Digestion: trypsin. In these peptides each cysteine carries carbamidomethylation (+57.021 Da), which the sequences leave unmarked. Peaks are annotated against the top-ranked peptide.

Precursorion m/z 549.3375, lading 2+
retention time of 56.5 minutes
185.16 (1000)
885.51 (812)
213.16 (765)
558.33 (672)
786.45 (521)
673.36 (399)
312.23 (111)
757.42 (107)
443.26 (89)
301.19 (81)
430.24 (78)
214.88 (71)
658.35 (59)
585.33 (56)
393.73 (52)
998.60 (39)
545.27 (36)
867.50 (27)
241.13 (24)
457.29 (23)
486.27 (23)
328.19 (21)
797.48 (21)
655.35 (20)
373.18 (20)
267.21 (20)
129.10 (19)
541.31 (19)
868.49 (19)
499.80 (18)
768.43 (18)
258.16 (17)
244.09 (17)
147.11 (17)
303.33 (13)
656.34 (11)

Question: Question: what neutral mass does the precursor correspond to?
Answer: Evaluating 2 × (m/z − 1.00728) gives 1096.660 Da.

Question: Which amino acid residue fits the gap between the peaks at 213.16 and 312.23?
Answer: gap=99.07; residue=valine (V); residue mass=99.07

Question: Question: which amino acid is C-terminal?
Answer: Lysine, written K.

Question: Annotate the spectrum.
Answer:
  147.11 y1+
  301.19 y3+
  457.29 y4+
  558.33 y5+
  673.36 y6+
  786.45 y7+
  393.73 y7++
  885.51 y8+
  443.26 y8++
  998.60 y9+
  499.80 y9++
  213.16 b2+
  312.23 b3+
  797.48 b7+
  129.10 y1-H2O+
  541.31 y5-NH3+
  655.35 y6-H2O+
  656.34 y6-NH3+
  768.43 y7-H2O+
  867.50 y8-H2O+
  868.49 y8-NH3+
  185.16 a2+
  258.16 int. TR
  328.19 int. VLD
  373.18 int. DTR
  486.27 int. LDTR

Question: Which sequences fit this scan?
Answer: VIVLDTRPGK
How sure: 99%
Competing matches: -